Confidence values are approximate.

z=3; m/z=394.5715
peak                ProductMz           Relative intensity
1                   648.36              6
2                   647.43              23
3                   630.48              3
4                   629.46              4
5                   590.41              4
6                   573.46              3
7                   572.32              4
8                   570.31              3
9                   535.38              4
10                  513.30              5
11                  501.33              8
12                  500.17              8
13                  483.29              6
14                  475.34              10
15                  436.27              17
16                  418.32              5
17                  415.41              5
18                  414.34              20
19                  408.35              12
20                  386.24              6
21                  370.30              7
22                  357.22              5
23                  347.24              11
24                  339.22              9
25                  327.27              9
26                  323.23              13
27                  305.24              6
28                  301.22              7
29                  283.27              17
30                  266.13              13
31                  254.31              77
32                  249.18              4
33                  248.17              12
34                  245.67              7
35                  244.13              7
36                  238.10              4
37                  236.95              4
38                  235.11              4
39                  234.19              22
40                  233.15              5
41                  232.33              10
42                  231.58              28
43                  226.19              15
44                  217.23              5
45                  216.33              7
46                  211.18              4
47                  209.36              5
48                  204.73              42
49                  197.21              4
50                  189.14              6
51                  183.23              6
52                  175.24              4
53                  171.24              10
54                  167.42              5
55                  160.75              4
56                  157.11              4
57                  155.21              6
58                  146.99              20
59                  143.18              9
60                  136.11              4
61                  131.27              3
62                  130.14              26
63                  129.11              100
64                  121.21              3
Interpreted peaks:
  129.11 y1-18
  647.43 y6
  234.19 y2
  146.99 y1
  436.27 b4
  266.13 b2
  323.23 b3
  248.17 b2-18
  347.24 y3
  475.34 y4
  648.36 y6 isotope
  590.41 y5
  535.38 b5
Call: HKGLVGDKISK (almost certain)
Modified residues: none
Formula: C52H92N16O15
Calculated monoisotopic mass: 1180.6928 Da
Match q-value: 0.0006
Measured neutral mass: 1180.693 Da
Stretches of unproven order: H1-K2

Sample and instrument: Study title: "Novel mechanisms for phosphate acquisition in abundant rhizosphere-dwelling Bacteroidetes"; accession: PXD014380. This one is from Flavobacterium sp. 316. Sample conditions: strain: DSM2064 (UW101); treatment: phosphate deplete; dose: 50 µM KH2PO4; medium: Minimal A medium with glucose. The proteins had been digested by trypsin. These spectra were measured on Orbitrap Fusion ETD. The fragment scans are low resolution (about ±0.5 m/z).